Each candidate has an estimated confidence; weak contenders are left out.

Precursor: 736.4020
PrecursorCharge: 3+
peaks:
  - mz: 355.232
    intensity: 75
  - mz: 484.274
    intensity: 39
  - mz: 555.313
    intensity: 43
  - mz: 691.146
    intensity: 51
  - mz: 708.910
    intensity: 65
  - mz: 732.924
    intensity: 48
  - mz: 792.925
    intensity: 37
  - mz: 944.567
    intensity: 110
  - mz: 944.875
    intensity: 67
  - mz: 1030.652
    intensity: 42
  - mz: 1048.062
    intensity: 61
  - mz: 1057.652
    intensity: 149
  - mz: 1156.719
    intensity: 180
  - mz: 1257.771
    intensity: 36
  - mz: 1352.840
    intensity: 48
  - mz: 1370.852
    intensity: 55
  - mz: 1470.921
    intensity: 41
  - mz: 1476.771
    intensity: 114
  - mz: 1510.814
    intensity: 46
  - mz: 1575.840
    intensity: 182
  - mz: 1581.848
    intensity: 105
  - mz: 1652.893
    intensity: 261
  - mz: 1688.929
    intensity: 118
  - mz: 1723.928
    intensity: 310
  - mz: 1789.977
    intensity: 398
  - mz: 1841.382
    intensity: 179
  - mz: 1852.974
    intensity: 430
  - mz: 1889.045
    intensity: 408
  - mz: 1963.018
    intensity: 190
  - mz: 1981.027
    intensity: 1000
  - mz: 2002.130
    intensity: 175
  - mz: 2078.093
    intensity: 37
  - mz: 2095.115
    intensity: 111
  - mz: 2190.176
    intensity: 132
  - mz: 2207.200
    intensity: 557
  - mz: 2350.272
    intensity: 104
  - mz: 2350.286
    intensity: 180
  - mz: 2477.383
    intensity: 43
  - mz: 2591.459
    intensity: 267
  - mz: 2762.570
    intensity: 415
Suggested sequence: LLQEAAANWHSWVIK(+86.04)VQK
Assignment confidence: less likely
Measured neutral mass: 2206.184 Da
Peak labels: {"355.23": "b(3)", "484.27": "b(4)", "555.31": "b(5)", "1510.81": "y(11)", "1581.85": "y(12)", "1652.89": "y(13)", "1723.93": "y(14)", "1852.97": "y(15)", "1963.02": "y(16)-H2O", "1981.03": "y(16)", "2207.20": "prec"}

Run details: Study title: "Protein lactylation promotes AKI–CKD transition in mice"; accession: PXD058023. The material is from Mus musculus. Experimental condition: material: kidney. Proteins were cut into peptides with trypsin. Instrument of acquisition: timsTOF Pro. Charge deconvolution was applied to those fragments whose charge was readable.